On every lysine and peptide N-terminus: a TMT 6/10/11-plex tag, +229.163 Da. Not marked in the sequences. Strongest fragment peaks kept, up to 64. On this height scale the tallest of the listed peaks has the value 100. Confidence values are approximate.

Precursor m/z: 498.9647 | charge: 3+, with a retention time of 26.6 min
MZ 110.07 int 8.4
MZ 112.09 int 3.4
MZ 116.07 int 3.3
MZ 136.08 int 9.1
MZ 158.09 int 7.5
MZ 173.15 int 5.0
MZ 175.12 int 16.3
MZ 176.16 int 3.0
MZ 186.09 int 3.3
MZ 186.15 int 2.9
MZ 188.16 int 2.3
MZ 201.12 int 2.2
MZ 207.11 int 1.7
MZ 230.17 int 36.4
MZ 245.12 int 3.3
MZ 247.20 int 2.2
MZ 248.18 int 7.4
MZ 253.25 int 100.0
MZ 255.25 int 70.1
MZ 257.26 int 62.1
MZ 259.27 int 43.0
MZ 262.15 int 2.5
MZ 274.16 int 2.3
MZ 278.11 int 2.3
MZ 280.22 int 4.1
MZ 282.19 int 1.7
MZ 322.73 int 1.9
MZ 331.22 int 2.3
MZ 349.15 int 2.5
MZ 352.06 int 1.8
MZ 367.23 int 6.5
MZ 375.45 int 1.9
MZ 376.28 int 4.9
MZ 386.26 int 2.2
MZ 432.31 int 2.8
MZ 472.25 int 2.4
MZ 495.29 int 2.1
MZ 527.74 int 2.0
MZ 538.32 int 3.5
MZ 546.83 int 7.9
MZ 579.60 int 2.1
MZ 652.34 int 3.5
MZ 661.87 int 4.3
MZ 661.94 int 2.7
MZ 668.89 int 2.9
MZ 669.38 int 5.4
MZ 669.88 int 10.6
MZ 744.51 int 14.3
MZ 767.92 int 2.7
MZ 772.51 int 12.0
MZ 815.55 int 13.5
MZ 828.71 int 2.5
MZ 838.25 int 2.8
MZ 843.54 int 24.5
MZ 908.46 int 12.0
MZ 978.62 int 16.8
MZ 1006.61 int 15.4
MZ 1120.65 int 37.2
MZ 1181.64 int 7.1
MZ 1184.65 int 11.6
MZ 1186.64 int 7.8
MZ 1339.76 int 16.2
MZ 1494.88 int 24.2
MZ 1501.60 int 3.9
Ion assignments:
175.12	y1 +R
262.15	y2 +S
652.34	y5 +YNL
908.46	y8 +GQA
322.73	b2++ +KG
772.51	b3 +Q
843.54	b4 +A
1006.61	b5 +Y
1120.65	b6 +N
158.09	y1-NH3
245.12	y2-NH3
472.25	y4-NH3
744.51	a3
815.55	a4
978.62	a5
1494.88	parent
349.15	internal-AYN
112.09	Imm-R-NH3
136.08	Imm-Y
230.17	intact tag
Likeliest peptide: KGQAYNLSR - 99%
Modifications: only the fixed ones
Formula: C60[13C]8H113N17[15N]2O18
Monoisotopic mass: 1493.8720 Da
Error: +0.2 ppm
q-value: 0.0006
Residues the ladder does not order: none

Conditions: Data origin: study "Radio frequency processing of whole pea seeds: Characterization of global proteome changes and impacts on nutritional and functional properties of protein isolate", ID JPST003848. Sample organism: Lathyrus oleraceus subsp. oleraceus. Conditions of this sample: material: seed protein isolate. Peptides were produced with trypsin as the protease. Acquisition instrument: Q Exactive.